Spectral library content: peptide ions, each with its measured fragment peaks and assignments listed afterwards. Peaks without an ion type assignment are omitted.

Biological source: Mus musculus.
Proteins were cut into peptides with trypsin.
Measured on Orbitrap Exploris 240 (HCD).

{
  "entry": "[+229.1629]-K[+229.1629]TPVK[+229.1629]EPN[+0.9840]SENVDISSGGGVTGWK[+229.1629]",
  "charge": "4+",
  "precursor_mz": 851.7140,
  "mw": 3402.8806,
  "masses": [710.057,1064.582,720.411,709.723,619.367,1064.081,638.694,376.270,562.346,957.535,638.360,791.978,230.166,957.035,528.323,686.442,685.941,671.716,900.516,1164.600,990.540,933.520,600.680,900.014,1077.571,1007.070,587.418,600.346,876.500,819.480,159.089,201.120,1121.124,671.381,1055.572,621.422,688.464,1006.571,884.580,457.965,457.630,1370.875,1120.625,1155.629,344.736],
  "heights": [100,73,67,58,57,43,38,35,26,26,26,23,19,18,18,17,15,14,13,12,12,9,9,9,9,8,8,8,7,7,7,7,6,6,6,6,6,4,4,4,4,3,3,3,3],
  "ann": ["b13+++ 13C","b13++ 13C","y4","b13+++","y3","b13++","b11+++ 13C","y1","y2","b11++ 13C","b11+++","b8++","cleaved tag","b11++","b8+++","b6++ 13C","b6++","b12+++ 13C","b10++ 13C","y10","y8","y7","b10+++ 13C","b10++","y9","b12++ 13C","b1","b10+++","y6","y5","immonium W","internal IS","b14++ 13C","b12+++","b13-NH3++","b5++","b2","b12++","b4","b6+++ 13C","b6+++","b6","b14++","b15-NH3++","b2++"]
}
Confidence: good